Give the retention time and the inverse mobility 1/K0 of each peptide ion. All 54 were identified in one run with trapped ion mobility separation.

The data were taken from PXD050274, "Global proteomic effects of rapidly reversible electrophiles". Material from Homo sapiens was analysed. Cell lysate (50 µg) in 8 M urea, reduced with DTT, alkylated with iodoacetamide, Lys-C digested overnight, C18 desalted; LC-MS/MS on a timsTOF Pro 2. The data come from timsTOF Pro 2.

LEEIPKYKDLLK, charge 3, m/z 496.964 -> 1/K0 0.816, RT 28.8 min
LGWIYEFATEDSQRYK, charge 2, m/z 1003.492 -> 1/K0 1.229, RT 39.2 min
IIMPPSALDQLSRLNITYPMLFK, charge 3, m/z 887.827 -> 1/K0 1.012, RT 51.3 min
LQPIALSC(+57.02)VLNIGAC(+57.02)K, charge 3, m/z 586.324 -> 1/K0 0.889, RT 44.1 min
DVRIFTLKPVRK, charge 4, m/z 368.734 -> 1/K0 0.713, RT 26.1 min
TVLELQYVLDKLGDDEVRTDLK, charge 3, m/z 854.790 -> 1/K0 1.073, RT 45.3 min
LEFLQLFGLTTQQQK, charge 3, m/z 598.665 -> 1/K0 0.890, RT 50.1 min
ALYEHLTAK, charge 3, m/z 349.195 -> 1/K0 0.712, RT 21.6 min
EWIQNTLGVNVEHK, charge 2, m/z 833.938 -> 1/K0 1.093, RT 31.3 min
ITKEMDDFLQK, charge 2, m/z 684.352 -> 1/K0 0.987, RT 27.6 min
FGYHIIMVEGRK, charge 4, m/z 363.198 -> 1/K0 0.714, RT 27.6 min
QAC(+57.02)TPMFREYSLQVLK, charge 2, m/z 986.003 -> 1/K0 1.161, RT 35.6 min
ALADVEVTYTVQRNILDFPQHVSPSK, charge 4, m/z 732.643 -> 1/K0 0.954, RT 40.1 min
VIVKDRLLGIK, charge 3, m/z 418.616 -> 1/K0 0.742, RT 25.4 min
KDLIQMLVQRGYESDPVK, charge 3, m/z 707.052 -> 1/K0 0.949, RT 39.3 min
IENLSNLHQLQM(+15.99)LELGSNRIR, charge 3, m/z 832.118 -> 1/K0 1.065, RT 48.3 min
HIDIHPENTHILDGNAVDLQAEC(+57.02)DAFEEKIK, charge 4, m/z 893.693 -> 1/K0 1.088, RT 35.9 min
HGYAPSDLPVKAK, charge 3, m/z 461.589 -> 1/K0 0.812, RT 20.9 min
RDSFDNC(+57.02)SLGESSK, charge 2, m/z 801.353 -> 1/K0 1.000, RT 19.8 min
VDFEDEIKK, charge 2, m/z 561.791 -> 1/K0 0.887, RT 25.0 min
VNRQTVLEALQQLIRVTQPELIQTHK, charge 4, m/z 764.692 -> 1/K0 0.973, RT 48.7 min
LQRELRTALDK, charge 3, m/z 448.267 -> 1/K0 0.772, RT 19.5 min
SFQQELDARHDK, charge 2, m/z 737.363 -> 1/K0 1.027, RT 19.4 min
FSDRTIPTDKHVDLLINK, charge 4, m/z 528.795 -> 1/K0 0.863, RT 27.9 min
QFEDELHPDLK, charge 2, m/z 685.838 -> 1/K0 0.984, RT 27.3 min
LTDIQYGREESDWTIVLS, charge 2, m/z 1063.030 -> 1/K0 1.199, RT 42.2 min
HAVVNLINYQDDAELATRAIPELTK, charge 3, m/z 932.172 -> 1/K0 1.126, RT 41.2 min
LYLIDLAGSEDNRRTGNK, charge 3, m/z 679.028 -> 1/K0 0.937, RT 31.4 min
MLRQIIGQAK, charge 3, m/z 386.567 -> 1/K0 0.716, RT 22.8 min
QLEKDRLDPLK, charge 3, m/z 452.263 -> 1/K0 0.808, RT 21.9 min
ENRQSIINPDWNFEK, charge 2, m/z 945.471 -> 1/K0 1.117, RT 32.8 min
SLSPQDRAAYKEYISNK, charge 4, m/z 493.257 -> 1/K0 0.821, RT 23.4 min
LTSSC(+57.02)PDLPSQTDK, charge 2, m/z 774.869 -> 1/K0 1.005, RT 22.2 min
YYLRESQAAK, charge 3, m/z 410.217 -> 1/K0 0.716, RT 17.6 min
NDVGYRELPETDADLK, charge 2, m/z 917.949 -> 1/K0 1.101, RT 26.7 min
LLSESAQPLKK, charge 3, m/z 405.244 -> 1/K0 0.727, RT 20.2 min
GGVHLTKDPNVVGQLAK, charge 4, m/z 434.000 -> 1/K0 0.837, RT 25.3 min
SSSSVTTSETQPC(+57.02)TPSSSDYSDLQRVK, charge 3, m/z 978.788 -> 1/K0 1.019, RT 25.4 min
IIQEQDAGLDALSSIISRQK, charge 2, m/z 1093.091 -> 1/K0 1.269, RT 40.7 min
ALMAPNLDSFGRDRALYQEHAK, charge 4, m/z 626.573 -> 1/K0 0.852, RT 30.7 min
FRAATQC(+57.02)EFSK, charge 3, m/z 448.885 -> 1/K0 0.737, RT 19.5 min
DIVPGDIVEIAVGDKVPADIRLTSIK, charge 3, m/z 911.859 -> 1/K0 1.147, RT 45.9 min
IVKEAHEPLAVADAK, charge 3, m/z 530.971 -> 1/K0 0.863, RT 20.2 min
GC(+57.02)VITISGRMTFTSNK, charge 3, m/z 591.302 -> 1/K0 0.810, RT 30.6 min
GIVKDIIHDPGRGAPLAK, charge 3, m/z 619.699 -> 1/K0 0.925, RT 25.6 min
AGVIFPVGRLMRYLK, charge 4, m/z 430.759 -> 1/K0 0.756, RT 39.1 min
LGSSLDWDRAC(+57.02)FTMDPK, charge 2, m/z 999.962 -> 1/K0 1.232, RT 35.5 min
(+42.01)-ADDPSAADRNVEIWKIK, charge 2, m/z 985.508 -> 1/K0 1.165, RT 32.5 min
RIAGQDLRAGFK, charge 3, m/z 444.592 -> 1/K0 0.784, RT 21.0 min
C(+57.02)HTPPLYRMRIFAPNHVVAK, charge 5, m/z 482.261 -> 1/K0 0.827, RT 27.7 min
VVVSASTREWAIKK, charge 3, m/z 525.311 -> 1/K0 0.812, RT 23.6 min
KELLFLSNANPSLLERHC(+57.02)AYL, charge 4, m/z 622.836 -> 1/K0 0.910, RT 38.8 min
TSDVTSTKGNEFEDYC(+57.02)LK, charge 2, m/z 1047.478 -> 1/K0 1.141, RT 27.1 min
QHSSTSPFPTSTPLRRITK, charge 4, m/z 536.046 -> 1/K0 0.820, RT 24.1 min